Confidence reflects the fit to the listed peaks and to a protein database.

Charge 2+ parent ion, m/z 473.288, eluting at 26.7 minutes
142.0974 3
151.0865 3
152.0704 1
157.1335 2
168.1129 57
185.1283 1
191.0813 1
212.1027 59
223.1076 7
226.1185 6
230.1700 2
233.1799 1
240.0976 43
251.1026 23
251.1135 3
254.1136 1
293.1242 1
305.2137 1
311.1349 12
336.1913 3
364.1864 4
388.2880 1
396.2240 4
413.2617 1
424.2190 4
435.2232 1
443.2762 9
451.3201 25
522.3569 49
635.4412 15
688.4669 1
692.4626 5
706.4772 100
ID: (+42.01)-GPGGLAK(+304.21)
Posterior probability: 99%
Alternatives: none found
Chemical formula: C36[13C]7H73N9[15N]2O12; Monoisotopic mass: 944.5616 Da; Intensity explained: 40%; Order not fixed by the main ion series: G1-G3
What each peak is: {"int. PGG": 212.1027, "a3+": 226.1185, "b3+": 254.1136, "b4-H2O+": 293.1242, "tag ion": 305.2137, "b4+": 311.1349, "a5+": 396.2240, "b5+": 424.2190, "y1+": 451.3201, "y2+": 522.3569, "y3+": 635.4412, "y4+": 692.4626}

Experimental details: Sample organism: Mus musculus. The sample: extract: streptavidin-enriched biotinylated proteins; fraction: fraction 2. The protein sample was treated with trypsin for digestion. Peptides were fragmented with HCD.